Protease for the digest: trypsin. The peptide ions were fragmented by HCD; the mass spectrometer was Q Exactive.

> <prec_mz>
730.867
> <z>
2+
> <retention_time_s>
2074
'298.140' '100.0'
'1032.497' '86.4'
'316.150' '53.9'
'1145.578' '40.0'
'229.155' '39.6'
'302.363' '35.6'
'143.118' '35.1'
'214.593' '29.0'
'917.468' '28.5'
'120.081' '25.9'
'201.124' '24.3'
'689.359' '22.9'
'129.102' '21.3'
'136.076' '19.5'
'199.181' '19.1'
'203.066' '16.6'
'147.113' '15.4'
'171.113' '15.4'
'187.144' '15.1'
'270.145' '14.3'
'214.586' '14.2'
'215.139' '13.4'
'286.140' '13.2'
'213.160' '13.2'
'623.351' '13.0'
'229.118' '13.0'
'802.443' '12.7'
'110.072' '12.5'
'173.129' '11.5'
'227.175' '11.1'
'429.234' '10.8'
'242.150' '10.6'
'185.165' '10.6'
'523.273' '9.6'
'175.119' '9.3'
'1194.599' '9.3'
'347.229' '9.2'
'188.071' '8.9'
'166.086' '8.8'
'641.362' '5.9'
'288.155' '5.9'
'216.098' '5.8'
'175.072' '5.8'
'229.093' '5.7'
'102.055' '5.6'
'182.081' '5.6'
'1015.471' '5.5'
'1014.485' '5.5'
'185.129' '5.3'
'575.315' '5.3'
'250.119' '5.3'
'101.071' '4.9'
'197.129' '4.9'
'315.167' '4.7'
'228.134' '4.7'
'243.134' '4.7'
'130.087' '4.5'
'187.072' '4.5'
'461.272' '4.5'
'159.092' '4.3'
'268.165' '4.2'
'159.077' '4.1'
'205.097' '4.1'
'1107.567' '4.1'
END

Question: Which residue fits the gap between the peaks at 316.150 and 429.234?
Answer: With a residue mass of 113.084, leucine or isoleucine (L/I) matches the gap of 113.084.

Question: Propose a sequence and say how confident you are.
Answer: DSIIDDLNNNSIK
Match confidence: confident
Lower-ranked matches: none

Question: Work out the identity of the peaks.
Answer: 298.140 (b3-H2O); 1032.497 (y9); 316.150 (b3); 1145.578 (y10); 917.468 (y8); 201.124 (int SI); 689.359 (y6); 129.102 (y1-H2O); 199.181 (int II-CO); 203.066 (b2); 147.113 (y1); 229.118 (int ID); 802.443 (y7); 173.129 (int SI-CO); 227.175 (int II); 429.234 (b4); 347.229 (y3); 288.155 (a3); 175.072 (a2); 229.093 (int NN); 1015.471 (y9-NH3); 1014.485 (y9-H2O); 575.315 (y5); 315.167 (int NSI); 228.134 (int LN); 130.087 (y1-NH3); 461.272 (y4)

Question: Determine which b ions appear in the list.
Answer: b2, b3 and b4.

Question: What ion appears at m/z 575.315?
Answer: The ion observed at m/z 575.315 is y5. It represents the last 5 residues (NNSIK), charge 1+.

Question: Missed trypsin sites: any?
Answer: None.